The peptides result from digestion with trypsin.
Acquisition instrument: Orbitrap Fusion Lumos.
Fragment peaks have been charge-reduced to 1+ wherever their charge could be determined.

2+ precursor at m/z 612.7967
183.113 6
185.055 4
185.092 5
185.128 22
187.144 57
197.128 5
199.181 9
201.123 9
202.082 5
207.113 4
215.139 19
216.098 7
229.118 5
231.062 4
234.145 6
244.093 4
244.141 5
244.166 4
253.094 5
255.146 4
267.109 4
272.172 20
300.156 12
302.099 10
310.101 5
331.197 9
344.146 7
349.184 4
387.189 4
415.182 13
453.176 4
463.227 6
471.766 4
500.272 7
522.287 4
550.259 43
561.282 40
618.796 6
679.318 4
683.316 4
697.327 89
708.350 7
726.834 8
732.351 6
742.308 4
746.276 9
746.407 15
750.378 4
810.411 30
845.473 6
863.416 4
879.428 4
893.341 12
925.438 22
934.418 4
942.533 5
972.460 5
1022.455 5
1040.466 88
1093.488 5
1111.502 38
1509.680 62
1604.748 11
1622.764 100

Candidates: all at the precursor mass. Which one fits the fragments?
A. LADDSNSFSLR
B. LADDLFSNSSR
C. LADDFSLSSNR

B

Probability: 99%
Peaks accounted for:
185.128 b2
201.123 DL-CO internal
202.082 SN internal
229.118 DL internal
231.062 DD internal
244.141 y2-H2O
300.156 b3
302.099 ADD internal
344.146 DDL internal
349.184 y3
387.189 a4
415.182 b4
463.227 y4
550.259 y5
679.318 y6-H2O
697.327 y6
810.411 y7
925.438 y8
1022.455 y9-H2O
1040.466 y9
1093.488 y10-H2O
1111.502 y10